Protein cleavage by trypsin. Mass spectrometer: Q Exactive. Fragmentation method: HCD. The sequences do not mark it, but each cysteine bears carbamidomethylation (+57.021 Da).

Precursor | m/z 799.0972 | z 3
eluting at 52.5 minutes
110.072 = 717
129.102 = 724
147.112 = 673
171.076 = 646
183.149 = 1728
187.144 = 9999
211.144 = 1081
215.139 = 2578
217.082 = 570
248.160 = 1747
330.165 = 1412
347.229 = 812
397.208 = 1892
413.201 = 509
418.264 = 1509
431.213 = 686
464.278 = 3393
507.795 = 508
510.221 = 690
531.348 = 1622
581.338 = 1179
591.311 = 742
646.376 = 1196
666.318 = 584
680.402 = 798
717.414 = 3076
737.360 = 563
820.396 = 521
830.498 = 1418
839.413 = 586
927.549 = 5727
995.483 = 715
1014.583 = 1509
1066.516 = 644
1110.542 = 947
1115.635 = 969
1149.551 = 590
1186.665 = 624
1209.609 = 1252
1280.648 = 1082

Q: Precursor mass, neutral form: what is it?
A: 2394.270 Da, which is the difference m/z − 1.00728 multiplied by 3.

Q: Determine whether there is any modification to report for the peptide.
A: No, none.

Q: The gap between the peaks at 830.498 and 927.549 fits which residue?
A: For a gap of 97.051, the match is proline (P), with residue mass 97.053.

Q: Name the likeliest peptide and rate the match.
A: TLDTLGVHTDGVATSPLADIAVTK
P(correct): 99%

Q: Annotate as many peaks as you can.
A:
- 147.112: y1
- 248.160: y2
- 347.229: y3
- 418.264: y4
- 531.348: y5
- 646.376: y6
- 717.414: y7
- 830.498: y8
- 927.549: y9
- 464.278: y9++
- 1014.583: y10
- 507.795: y10++
- 1115.635: y11
- 1186.665: y12
- 215.139: b2
- 330.165: b3
- 431.213: b4
- 1110.542: b11
- 1209.609: b12
- 1280.648: b13
- 129.102: y1-H2O
- 413.201: b4-H2O
- 187.144: a2
- 183.149: int PL-CO
- 211.144: int PL
- 217.082: int DT
- 397.208: int PLAD
- 110.072: imm H

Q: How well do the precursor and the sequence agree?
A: Expected m/z 799.0953; deviation +2.3 ppm.